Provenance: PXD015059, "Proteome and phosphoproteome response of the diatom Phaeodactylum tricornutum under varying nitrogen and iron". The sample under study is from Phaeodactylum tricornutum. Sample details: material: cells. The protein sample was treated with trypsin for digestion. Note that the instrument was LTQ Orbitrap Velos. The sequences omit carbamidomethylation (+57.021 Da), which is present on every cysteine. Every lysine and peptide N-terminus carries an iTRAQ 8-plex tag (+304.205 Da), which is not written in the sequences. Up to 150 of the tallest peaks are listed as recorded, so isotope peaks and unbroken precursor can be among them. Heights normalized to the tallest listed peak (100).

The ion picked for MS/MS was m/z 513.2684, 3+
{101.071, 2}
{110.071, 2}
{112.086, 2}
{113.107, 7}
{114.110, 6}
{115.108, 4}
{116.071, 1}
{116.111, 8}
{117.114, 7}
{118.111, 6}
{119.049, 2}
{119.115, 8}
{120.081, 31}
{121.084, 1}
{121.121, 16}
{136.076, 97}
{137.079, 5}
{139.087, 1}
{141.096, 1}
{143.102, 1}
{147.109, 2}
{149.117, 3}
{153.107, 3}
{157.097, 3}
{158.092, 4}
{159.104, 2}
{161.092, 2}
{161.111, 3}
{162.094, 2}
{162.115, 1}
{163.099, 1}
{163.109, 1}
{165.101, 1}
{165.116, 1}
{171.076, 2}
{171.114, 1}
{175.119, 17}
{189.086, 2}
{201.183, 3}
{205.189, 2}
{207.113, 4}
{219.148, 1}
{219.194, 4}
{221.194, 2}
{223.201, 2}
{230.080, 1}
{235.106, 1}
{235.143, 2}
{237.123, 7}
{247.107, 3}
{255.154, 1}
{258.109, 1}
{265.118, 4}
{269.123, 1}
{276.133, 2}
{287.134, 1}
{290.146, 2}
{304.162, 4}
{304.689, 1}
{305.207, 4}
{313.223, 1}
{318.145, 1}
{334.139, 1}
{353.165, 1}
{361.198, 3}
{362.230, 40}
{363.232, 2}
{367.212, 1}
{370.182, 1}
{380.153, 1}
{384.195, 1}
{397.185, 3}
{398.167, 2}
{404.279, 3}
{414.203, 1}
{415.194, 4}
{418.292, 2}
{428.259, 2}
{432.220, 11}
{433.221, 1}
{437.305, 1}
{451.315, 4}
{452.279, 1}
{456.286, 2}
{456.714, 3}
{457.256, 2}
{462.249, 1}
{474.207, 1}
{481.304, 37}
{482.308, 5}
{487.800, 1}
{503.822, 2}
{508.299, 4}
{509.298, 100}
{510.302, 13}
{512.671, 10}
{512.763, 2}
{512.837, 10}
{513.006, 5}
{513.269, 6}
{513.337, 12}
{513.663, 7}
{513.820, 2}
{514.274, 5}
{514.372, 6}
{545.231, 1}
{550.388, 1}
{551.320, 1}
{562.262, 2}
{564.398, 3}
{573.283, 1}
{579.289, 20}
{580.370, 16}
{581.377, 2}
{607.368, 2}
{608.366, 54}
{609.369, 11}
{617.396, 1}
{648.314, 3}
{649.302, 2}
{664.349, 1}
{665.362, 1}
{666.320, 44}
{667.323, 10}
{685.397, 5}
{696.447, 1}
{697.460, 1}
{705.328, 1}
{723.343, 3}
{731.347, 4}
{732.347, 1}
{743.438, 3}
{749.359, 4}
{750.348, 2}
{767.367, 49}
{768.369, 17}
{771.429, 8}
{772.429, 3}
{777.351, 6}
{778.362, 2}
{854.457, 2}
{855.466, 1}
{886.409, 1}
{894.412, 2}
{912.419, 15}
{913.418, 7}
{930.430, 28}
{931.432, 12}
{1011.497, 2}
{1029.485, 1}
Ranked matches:
- GFVYTSFQER [confident]
Modifications: only the fixed ones
Molecular formula: C64[13C]7H104N17[15N]O20
Monoisotopic mass: 1536.7879 Da
Error: -3.0 ppm
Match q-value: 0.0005
Order not fixed by the main ion series: none
Peak labels:
101.071	imm. Q
112.086	imm. R-NH3
113.107	reporter ion
114.110	reporter ion
115.108	reporter ion
116.111	reporter ion
117.114	reporter ion
118.111	reporter ion
119.115	reporter ion
121.121	reporter ion
136.076	imm. Y
137.079	imm. Y+i
158.092	y1-NH3
161.092	internal TS-CO
171.076	internal TS-H2O
175.119	y1
189.086	internal TS
207.113	internal SF-CO
235.106	internal SF
237.123	internal YT-CO
247.107	internal YT-H2O
258.109	internal QE
265.118	internal YT
276.133	internal FQ
287.134	y2-NH3
290.146	y4(2+)
304.162	y2
362.230	b1
363.232	b1+i
414.203	y3-H2O
415.194	y3-NH3
432.220	y3
433.221	y3+i
456.714	y7-H2O(2+)
481.304	a2
482.308	a2+i
509.298	b2
510.302	b2+i
513.269	precursor(3+)
562.262	y4-NH3
579.289	y4
580.370	a3
581.377	a3+i
608.366	b3
609.369	b3+i
648.314	y5-H2O
649.302	y5-NH3
666.320	y5
667.323	y5+i
743.438	a4
749.359	y6-H2O
750.348	y6-NH3
767.367	y6
768.369	y6+i
771.429	b4
772.429	b4+i
854.457	b5-H2O
855.466	b5-H2O+i
912.419	y7-H2O
913.418	y7-H2O+i
930.430	y7
931.432	y7+i
1011.497	y8-H2O
1029.485	y8